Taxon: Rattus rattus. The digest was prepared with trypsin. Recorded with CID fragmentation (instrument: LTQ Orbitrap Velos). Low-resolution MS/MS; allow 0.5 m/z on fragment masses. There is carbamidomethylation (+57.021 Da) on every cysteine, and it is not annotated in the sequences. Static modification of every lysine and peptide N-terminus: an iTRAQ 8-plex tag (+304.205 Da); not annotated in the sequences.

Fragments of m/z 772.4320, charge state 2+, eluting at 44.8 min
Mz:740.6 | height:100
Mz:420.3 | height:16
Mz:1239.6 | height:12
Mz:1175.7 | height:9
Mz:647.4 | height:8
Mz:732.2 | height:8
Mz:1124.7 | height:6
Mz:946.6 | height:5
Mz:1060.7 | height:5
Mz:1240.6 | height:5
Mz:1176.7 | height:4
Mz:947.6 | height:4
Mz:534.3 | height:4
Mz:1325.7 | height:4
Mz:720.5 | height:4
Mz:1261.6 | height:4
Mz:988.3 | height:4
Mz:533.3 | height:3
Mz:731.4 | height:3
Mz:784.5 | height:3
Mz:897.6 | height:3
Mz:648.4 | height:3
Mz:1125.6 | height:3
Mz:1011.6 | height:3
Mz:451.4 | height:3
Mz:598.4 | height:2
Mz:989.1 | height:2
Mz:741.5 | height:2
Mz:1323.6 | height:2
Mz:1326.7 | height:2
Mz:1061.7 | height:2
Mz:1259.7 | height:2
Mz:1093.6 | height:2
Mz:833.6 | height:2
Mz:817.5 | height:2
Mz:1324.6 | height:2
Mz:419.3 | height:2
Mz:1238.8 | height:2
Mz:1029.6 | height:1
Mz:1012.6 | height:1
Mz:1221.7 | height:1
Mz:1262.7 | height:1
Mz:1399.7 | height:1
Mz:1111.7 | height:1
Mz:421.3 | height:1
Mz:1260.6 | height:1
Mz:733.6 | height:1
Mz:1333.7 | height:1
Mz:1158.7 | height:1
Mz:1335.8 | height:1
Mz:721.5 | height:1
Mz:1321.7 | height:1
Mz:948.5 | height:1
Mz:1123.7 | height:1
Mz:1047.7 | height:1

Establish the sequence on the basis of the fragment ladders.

With a charge of 2+, the precursor at m/z 772.4320 amounts to 1542.849 Da as a neutral molecule.

Start at 19.018 (water plus a proton) and follow the y series from the C-terminus:
y1 451.4: +432.4 = K(+304.21)
y2 598.4: +147.0 = tentatively F, or M(+15.99)
y? 784.5: +186.1 = a gap, perhaps W, or A + D, or E + G, or S + V
y? 897.6: +113.1 = L/I
y? 1011.6: +114.0 = N
y? 1124.7: +113.1 = L/I
MH+ minus the last y ion: 419.2 = D with the terminal +304.21

b ions in order from the N-terminus, measured from a proton (1.007):
b1 420.3: +419.3 = D with the terminal +304.21
b2 533.3: +113.0 = L/I
b3 647.4: +114.1 = N
b5 817.5: +170.1 = a gap, perhaps A + V, or G + L/I
b6 946.6: +129.1 = E
b7 1093.6: +147.0 = tentatively F, or M(+15.99)
From the final b ion to the full peptide (MH+, water subtracted): 432.2 = K(+304.21)

Across the two ladders, b 817.5 to the complement of y 784.5: 57.1 = G

What the steps support is DLNLGE<gap 147.0>K; they leave the rest open. L stands for leucine or isoleucine, which have the same mass.

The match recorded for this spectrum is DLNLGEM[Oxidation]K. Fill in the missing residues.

- M[Oxidation]: calculated 147.035, observed 147.0
Peptide mass: 1542.854 Da (calculated).

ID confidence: 99%
Annotated peaks: b1 at 420.3 | b1 isotope at 421.3 | y1 at 451.4 | b2 at 533.3 | y2 at 598.4 | b3 at 647.4 | b3 isotope at 648.4 | y4 at 784.5 | b5 at 817.5 | y5 at 897.6 | b6 at 946.6 | b6 isotope at 947.6 | y6 at 1011.6 | y6 isotope at 1012.6 | b7 at 1093.6 | y7 at 1124.7 | y7 isotope at 1125.6